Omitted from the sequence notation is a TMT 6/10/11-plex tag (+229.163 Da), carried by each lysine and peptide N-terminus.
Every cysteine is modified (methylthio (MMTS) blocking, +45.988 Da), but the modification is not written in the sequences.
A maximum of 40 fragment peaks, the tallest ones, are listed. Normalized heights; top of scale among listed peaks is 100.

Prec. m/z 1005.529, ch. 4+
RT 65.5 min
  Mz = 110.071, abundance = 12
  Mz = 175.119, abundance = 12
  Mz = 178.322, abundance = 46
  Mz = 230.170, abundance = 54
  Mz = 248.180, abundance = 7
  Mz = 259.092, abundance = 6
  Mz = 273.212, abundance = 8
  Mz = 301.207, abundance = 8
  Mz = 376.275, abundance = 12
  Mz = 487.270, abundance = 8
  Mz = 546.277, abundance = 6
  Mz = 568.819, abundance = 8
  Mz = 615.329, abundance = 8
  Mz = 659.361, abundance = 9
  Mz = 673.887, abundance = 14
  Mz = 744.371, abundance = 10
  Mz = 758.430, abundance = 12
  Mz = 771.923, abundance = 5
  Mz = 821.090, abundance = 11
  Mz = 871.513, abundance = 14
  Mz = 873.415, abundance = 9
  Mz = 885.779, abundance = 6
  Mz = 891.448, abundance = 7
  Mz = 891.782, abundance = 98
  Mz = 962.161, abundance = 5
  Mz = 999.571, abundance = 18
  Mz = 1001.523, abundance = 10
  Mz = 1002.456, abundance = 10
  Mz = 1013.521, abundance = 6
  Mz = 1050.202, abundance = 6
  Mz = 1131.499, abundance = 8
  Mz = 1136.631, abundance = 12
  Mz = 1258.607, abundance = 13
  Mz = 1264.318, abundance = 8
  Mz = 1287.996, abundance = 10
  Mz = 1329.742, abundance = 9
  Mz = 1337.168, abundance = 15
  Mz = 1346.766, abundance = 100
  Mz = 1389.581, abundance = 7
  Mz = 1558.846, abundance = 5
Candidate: AGEQEEEEEEVEEKKPDPLHQLVLHFSR, probability 99%
Mods: only the fixed ones
Calculated mass: 4018.0892 Da
Intensity explained: 79%
Bonds covered: 17 of 27
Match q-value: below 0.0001
From protein: Ryanodine receptor 1 (Ryr1, E9PZQ0)
Residues: 3681-3708
Species: Mus musculus
Measured neutral mass: 4018.087 Da
Interpreted peaks: {"110.071": "imm H", "175.119": "y1", "230.170": "intact tag", "259.092": "internal-EE", "273.212": "a1", "301.207": "b1", "487.270": "b3", "546.277": "y4", "568.819": "y9^2", "615.329": "b4", "659.361": "y5", "673.887": "y11^2", "744.371": "b5", "758.430": "y6", "821.090": "b15^3", "871.513": "y7", "873.415": "b6", "891.782": "b17^3", "999.571": "y8", "1002.456": "b7", "1050.202": "b21^3", "1131.499": "b8", "1136.631": "y9", "1329.742": "y11-NH3", "1337.168": "b17^2", "1346.766": "y11", "1389.581": "b10", "1558.846": "y13"}

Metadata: This one is from Mus musculus. Experimental condition: strain: C57BL/6J; material: quadriceps muscle; extract: TiO2 phosphopeptide enrichment (acetyl-lysine flow-through); sex: female; mixed groups: young, aged, aged + Corylin, pooled reference. The proteins were cleaved with trypsin. The measurements were made on Orbitrap Fusion Lumos.